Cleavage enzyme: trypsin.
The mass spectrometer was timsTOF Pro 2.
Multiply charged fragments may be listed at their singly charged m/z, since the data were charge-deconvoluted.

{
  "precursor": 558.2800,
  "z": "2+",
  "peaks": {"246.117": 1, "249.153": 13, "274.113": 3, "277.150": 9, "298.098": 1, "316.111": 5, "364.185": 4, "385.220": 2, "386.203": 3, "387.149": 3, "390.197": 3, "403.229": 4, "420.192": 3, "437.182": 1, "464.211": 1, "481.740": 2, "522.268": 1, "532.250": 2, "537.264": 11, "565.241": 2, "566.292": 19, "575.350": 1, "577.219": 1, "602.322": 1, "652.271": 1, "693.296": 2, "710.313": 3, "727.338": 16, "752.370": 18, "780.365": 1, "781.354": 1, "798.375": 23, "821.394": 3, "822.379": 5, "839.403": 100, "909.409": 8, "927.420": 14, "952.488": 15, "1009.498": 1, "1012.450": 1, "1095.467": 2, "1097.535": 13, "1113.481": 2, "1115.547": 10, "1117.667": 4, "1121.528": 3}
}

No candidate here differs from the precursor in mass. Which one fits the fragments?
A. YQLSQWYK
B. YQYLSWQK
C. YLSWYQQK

YLSWYQQK, labeled C. Totals of matched b and y ions: 1 for A, 1 for B and 6 for C.

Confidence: high, 99%
Annotated peaks: b(3) 364.185 | y(3)-H2O 385.220 | y(3)-NH3 386.203 | y(3) 403.229 | internal SWY 437.182 | b(4)-H2O 532.250 | internal SWYQ 565.241 | y(4) 566.292 | y(5) 752.370 | y(6)-H2O 821.394 | y(6)-NH3 822.379 | y(6) 839.403 | y(7) 952.488 | p 1115.547